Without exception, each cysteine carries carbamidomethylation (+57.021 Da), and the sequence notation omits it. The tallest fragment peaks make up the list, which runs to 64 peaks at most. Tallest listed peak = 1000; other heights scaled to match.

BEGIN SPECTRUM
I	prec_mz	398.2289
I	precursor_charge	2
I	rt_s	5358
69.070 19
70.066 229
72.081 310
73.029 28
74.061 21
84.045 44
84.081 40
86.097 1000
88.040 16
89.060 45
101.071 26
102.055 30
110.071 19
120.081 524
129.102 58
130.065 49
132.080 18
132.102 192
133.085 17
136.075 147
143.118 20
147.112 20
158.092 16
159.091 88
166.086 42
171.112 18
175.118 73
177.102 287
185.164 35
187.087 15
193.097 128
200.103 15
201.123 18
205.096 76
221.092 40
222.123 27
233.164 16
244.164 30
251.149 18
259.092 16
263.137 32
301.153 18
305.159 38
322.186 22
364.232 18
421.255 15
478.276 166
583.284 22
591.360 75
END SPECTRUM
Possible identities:
1. GFLGVFR: almost certain
Mods: none
Theoretical neutral mass: 794.4439 Da
Share of listed intensity explained: 63%
Species: Danio rerio
Measured neutral mass: 794.443 Da
Order taken from the database: G1-F2
Annotation: 175.12 = y1 | 322.19 = y2 | 421.26 = y3 | 478.28 = y4 | 591.36 = y5 | 205.10 = b2 | 158.09 = y1-NH3 | 305.16 = y2-NH3 | 187.09 = b2-H2O | 177.10 = a2 | 143.12 = int. LG-CO | 171.11 = int. LG | 72.08 = Imm-V | 86.10 = Imm-L/I | 120.08 = Imm-F

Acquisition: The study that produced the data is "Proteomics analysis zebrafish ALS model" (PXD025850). Biological source: Danio rerio. Experimental condition: material: whole larvae; time: 6 days post fertilization. The protein sample was treated with trypsin for digestion. These spectra were measured on Q Exactive.